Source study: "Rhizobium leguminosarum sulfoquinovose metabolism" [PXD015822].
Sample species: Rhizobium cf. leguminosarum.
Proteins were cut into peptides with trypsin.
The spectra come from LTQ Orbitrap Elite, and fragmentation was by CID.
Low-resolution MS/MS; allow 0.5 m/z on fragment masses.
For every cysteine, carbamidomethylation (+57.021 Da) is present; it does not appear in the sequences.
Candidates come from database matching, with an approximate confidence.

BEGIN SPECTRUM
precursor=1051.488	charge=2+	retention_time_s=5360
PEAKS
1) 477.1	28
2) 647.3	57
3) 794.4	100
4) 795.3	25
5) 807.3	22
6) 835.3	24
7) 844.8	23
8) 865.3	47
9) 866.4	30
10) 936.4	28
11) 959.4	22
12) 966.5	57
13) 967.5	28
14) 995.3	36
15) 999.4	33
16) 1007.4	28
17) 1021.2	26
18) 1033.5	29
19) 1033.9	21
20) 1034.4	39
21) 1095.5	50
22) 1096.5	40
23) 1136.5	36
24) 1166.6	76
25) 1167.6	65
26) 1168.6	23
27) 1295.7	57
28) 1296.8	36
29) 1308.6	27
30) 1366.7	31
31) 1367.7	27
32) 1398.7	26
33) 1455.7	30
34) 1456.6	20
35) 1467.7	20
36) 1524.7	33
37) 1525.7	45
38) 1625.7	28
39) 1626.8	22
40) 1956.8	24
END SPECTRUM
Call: ADIDYGTAEAETAFGICGIK (firm)
Mods: only the fixed ones
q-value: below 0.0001
Protein: Small ribosomal subunit protein uS3 (rpsC, B5ZYU1)
Location: 180-199
Order taken from the database: A1-D4, G15-I16, C17-K20
Ions assigned: 477.1 y_4, 647.3 y_6, 794.4 y_7, 795.3 y_7 13C, 807.3 b_8, 844.8 y_16++, 865.3 y_8, 866.4 y_8 13C, 936.4 b_9, 966.5 y_9, 967.5 y_9 13C, 1007.4 b_10, 1095.5 y_10, 1096.5 y_10 13C, 1136.5 b_11, 1166.6 y_11, 1167.6 y_11 13C, 1295.7 y_12, 1296.8 y_12 13C, 1308.6 b_13, 1366.7 y_13, 1367.7 y_13 13C, 1455.7 b_14, 1456.6 b_14 13C, 1467.7 y_14, 1524.7 y_15, 1625.7 b_16, 1626.8 b_16 13C